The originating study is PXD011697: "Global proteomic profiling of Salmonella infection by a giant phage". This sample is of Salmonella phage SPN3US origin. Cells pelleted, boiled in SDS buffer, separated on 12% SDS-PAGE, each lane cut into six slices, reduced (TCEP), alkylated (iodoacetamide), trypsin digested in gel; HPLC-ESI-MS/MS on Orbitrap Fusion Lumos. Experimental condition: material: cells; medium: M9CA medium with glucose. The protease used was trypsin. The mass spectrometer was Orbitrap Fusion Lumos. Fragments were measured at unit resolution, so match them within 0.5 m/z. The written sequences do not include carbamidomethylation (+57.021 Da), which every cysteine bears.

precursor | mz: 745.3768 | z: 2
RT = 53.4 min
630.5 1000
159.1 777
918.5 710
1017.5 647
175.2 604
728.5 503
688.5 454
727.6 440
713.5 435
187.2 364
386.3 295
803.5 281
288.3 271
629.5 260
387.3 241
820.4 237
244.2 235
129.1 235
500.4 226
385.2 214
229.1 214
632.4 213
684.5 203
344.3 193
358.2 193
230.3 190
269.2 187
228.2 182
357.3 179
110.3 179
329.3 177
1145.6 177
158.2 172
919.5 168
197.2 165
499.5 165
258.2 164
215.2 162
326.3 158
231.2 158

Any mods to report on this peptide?
No, there is none to report.

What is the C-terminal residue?
That is arginine (R).

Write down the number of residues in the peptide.
Its length is 14 residues.

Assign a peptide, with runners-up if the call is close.
SVGTQVDDGTLELR 99%

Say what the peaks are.
175.2 (y1 +R), 288.3 (y2 +L), 688.5 (y6), 803.5 (y7 +D), 918.5 (y8 +D), 1017.5 (y9 +V), 1145.6 (y10 +Q), 187.2 (b2 +SV), 244.2 (b3 +G), 158.2 (y1-NH3), 500.4 (y9-H2O++), 159.1 (a2), 919.5 (y8 iso1)

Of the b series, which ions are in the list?
b2 and b3.

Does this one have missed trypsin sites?
None were missed.

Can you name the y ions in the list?
y1, y2, y6, y7, y8, y9 and y10.